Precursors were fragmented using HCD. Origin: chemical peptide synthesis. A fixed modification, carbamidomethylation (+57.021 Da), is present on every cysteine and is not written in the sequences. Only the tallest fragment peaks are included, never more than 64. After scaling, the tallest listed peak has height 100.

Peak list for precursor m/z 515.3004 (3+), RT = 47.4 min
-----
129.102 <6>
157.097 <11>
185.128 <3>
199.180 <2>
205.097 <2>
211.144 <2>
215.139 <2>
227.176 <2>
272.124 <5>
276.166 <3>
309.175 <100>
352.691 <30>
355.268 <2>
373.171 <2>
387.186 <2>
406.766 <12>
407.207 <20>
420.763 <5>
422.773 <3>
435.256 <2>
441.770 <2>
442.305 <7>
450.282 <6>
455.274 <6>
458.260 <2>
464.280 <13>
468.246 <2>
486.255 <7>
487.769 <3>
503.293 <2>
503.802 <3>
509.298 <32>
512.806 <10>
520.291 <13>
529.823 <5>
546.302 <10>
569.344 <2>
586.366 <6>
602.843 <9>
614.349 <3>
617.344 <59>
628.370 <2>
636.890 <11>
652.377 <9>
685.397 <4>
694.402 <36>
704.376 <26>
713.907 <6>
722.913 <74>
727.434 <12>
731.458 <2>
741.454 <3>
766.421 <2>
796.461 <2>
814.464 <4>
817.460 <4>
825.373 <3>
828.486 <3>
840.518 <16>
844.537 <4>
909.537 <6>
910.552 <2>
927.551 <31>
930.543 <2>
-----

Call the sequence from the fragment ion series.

A neutral mass of 1542.879 Da follows from the precursor at m/z 515.3004 with charge 3+.

With water plus a proton (19.018) as the starting point, the y ladder from the C-terminus reads:
y2 276.166: +257.148 = a gap that could be E + K, or R + T
y3 407.207: +131.041 = M
y4 520.291: +113.084 = L/I
y5 617.344: +97.053 = P
y6 704.376: +87.032 = S
y7 817.460: +113.084 = L/I
y8 930.543: +113.083 = L/I
Last y -> MH+ (whole peptide): 613.34 = residues left unassigned

b series (read from the N-terminus; start 1.007, a proton):
b 157.097: +156.090 = a gap that could be R, or G + V
b 272.124: +115.027 = D
b 373.171: +101.047 = T
b 486.255: +113.084 = L/I
b 614.349: +128.094 = K
b 727.434: +113.085 = L/I
b 840.518: +113.084 = L/I
b 927.551: +87.033 = S

These steps get as far as <gap 156.090>DTLKLLSPLM<gap 257.148>, leaving the gaps open. Leu and Ile weigh the same, so both are written L.

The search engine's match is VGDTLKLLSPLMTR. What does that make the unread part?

156.090 = VG (calculated 156.090)
257.148 = TR (calculated 257.149)
The peptide's calculated mass is 1542.880 Da.

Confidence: 0.99
Annotated peaks: a2 at 129.10; b2 at 157.10; int LL-CO at 199.18; int PL at 211.14; int TL at 215.14; int LL at 227.18; b3 at 272.12; y2 at 276.17; y5²⁺ at 309.18; y6²⁺ at 352.69; int LKL at 355.27; b4 at 373.17; int GDTL at 387.19; y3 at 407.21; b8²⁺ at 420.76; int KLLS at 442.31; b9-H2O²⁺ at 455.27; a5 at 458.26; b9²⁺ at 464.28; b5-H2O at 468.25; b5 at 486.26; b10-H2O²⁺ at 503.80; parent-H2O³⁺ at 509.30; b10²⁺ at 512.81; y4 at 520.29; y9²⁺ at 529.82; b11²⁺ at 569.34; y10²⁺ at 586.37; b6 at 614.35; y5 at 617.34; y11-NH3²⁺ at 628.37; y11²⁺ at 636.89; b13²⁺ at 685.40; y12²⁺ at 694.40; y6 at 704.38; y13-H2O²⁺ at 713.91; y13²⁺ at 722.91; b7 at 727.43; y7 at 817.46; b8 at 840.52; b9-H2O at 909.54; b9 at 927.55; y8 at 930.54